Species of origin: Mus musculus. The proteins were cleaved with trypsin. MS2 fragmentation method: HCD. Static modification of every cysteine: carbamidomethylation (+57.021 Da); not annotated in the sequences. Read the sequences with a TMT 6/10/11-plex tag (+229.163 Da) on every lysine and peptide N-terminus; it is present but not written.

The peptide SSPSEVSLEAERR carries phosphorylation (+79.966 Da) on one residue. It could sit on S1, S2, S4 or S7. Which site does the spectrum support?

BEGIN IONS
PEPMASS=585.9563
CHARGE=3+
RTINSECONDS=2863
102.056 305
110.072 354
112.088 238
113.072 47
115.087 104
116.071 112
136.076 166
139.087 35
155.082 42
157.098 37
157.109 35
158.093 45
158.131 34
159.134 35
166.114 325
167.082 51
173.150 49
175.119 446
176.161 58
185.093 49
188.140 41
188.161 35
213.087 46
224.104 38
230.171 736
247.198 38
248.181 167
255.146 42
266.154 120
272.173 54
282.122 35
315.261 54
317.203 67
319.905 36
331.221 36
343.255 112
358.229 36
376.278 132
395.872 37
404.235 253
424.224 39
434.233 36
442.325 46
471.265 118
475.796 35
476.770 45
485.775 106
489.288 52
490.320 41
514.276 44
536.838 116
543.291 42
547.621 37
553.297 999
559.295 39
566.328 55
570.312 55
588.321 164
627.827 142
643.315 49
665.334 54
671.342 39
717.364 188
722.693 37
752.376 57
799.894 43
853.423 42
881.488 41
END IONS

The observation of b4 at 588.321 and b5 at 717.364 is consistent with S7 and inconsistent with S4. Checked against b2 at 404.235, b4 at 588.321 and b5 at 717.364: S7 fits, no fit for S2. Compatible with b2 at 404.235, b4 at 588.321 and b5 at 717.364: S7. Not compatible: S1. Answer: S7 (SSPSEVS[Phospho]LEAERR).

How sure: 99%
Explained peaks: immonium E (102.056), immonium R-NH3 (112.088), int SP-CO (157.098), y1-H2O (157.109), y1-NH3 (158.093), y2++ (166.114), int SP-H2O (167.082), y1 (175.119), int SP (185.093), tag ion (230.171), y4++ (266.154), b1 (317.203), y2 (331.221), b2 (404.235), y8-H3PO4++ (471.265), y4-NH3 (514.276), prec-H3PO4+++ (553.297), b4-H2O (570.312), b4 (588.321), y11-H3PO4++ (627.827), y5-NH3 (643.315), y12-H3PO4++ (671.342), b5 (717.364)